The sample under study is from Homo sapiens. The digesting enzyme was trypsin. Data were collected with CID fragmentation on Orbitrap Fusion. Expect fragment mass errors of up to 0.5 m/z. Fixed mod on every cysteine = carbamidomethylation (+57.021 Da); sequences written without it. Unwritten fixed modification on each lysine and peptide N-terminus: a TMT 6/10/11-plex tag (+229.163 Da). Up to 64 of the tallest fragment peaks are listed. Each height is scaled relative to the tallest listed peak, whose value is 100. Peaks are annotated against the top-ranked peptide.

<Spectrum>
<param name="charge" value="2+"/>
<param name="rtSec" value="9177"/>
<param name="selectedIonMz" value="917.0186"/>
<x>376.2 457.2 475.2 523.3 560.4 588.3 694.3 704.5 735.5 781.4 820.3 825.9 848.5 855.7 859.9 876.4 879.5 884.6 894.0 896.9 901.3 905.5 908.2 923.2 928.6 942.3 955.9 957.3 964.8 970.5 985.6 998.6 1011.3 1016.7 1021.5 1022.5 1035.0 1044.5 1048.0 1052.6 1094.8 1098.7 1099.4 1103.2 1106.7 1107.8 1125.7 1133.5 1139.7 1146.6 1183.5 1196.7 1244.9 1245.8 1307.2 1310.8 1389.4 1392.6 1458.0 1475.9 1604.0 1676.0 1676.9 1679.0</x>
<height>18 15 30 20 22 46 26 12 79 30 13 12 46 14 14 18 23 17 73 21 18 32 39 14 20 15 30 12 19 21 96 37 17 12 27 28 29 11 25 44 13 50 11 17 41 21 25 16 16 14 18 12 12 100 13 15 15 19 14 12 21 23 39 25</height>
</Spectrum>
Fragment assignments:
mz,ion
1245.8,y9
985.6,y7
735.5,b5
1098.7,y8
588.3,b4
848.5,b6
1052.6,b8
908.2,parent-H2O^2+
905.5,b7
781.4,y5
475.2,b3
694.3,y4
560.4,a4
523.3,y2
928.6,y6
376.2,y1
1139.7,b9
1310.8,b11
457.2,b3-H2O
1196.7,b10
Best match: GSTIFLGFSGNFK
Estimated confidence: very strong, 99%
Modifications: only the fixed ones
Theoretical neutral mass: 1832.0238 Da
Precursor mass error: -0.6 ppm
Intensity explained: 46%
Backbone bonds with an ion: 10 of 12
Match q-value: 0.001
Species: Homo sapiens
Neutral mass: 1832.023 Da
Stretches of unproven order: G1-T3